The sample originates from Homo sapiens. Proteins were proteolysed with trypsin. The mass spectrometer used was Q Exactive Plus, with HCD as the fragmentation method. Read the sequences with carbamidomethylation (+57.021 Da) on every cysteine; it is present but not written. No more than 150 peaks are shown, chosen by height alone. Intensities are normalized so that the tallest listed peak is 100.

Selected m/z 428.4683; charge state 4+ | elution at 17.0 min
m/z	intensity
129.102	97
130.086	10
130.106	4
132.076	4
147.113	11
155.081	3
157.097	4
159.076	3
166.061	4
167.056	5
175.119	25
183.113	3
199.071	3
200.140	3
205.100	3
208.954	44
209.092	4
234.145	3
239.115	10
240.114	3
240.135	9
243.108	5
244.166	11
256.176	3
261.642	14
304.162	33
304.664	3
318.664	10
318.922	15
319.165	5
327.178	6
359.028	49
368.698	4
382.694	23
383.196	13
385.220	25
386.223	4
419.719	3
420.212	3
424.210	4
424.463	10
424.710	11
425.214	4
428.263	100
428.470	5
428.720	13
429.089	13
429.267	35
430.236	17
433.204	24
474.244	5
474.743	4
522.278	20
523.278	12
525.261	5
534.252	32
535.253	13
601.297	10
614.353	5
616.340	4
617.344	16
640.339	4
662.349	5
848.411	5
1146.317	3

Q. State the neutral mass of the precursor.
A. First m/z − 1.00728, then × 4: 1709.844 Da.

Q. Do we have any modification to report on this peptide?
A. Modifications to report: none.

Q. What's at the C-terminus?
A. R, arginine.

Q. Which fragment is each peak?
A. 304.162 [y2] | 534.252 [y4] | 175.119 [y1] | 385.220 [b3] | 433.204 [y3] | 382.694 [b6(2+)] | 522.278 [b4] | 261.642 [b4(2+)] | 535.253 [y4 isotope] | 383.196 [b6(2+) isotope] | 523.278 [b4 isotope] | 424.710 [y7(2+)] | 318.664 [b5(2+)] | 319.165 [b5(2+) isotope] | 848.411 [y7] | 474.244 [y8(2+)] | 525.261 [b9(2+)] | 428.470 [precursor(4+)] | 662.349 [y5] | 425.214 [y7(2+) isotope] | 424.210 [precursor-NH3(4+)] | 386.223 [b3 isotope] | 474.743 [y8(2+) isotope] | 256.176 [b2]

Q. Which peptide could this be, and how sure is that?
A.
* RVEHNQVGEKTEER, 99%

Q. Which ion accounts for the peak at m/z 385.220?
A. m/z: 385.220 | Ion: b3 | Description: the first 3 residues (RVE), charge 1+